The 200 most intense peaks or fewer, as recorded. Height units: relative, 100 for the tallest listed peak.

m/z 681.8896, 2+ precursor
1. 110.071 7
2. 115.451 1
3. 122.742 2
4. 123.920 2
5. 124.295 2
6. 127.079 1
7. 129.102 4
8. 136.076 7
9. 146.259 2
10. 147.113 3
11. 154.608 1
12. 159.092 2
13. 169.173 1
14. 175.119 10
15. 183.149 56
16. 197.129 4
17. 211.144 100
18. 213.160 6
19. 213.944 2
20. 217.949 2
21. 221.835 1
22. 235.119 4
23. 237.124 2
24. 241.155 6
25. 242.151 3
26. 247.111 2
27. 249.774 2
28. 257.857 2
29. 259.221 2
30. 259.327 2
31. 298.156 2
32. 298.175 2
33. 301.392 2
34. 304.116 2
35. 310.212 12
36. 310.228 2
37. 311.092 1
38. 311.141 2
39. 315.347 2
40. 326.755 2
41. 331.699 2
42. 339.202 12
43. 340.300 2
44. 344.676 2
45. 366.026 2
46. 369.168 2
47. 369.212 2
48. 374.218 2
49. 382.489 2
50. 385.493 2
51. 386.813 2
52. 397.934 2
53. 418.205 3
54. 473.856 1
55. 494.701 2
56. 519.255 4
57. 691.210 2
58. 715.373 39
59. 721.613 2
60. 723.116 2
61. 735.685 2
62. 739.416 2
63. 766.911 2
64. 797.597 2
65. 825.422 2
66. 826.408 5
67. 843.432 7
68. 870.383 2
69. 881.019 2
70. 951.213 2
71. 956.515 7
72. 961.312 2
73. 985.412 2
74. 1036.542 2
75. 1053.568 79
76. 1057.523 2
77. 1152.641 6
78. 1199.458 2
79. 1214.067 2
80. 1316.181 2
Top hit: PLVPLQPVTQN(deam)R (prob. 55%); PLVPLQPVTQ(deam)NR (prob. 40%)
Species: Homo sapiens
Explained peaks, assuming the first: 211.144 b2, 1053.568 y9, 183.149 a2, 715.373 y6, 310.212 b3, 339.202 internal PLQ, 175.119 y1, 956.515 y8, 843.432 y7, 213.160 internal LV, 1152.641 y10, 826.408 y7-NH3, 197.129 internal VP, 519.255 y4, 418.205 y3, 242.151 internal LQ, 298.175 internal PVT, 1036.542 y9-NH3, 825.422 y7-H2O

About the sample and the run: Species of origin: Homo sapiens. Conditions of this sample: clinical group: histologically normal; time: adult; material: heart; extract: basic reversed-phase peptide fractionation; method: basic reversed-phase fractionation, LTQ Orbitrap Elite; fraction: 17. Proteins were digested with trypsin. Ions fragmented via HCD.